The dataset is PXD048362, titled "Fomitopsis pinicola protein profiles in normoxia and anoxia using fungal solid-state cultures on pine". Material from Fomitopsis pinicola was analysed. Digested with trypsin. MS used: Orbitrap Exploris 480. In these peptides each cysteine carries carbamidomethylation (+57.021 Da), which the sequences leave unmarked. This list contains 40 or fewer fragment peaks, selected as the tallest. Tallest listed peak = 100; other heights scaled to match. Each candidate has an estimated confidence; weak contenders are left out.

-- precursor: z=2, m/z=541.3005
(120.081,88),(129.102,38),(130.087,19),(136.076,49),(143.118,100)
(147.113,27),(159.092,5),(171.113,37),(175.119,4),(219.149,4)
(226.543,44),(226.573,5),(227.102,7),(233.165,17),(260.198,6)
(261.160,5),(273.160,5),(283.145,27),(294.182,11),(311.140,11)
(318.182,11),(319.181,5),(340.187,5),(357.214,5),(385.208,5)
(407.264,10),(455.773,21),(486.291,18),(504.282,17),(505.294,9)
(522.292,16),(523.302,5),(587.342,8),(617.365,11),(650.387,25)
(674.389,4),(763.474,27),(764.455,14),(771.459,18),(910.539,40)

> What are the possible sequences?
YFALTPELK
Reliability: 0.99

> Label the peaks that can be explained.
imm. F 120.081, imm. Y 136.076, y1-H2O 129.102, a2 283.145, y1 147.113, y1-NH3 130.087, y4 486.291, y7 771.459, b2 311.140, y5 587.342, y2 260.198, int PEL 340.187

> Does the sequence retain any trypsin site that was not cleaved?
Count: 0.

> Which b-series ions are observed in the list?
b2.

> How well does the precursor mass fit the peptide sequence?
The deviation from the calculated m/z of 541.3001 is +0.8 ppm.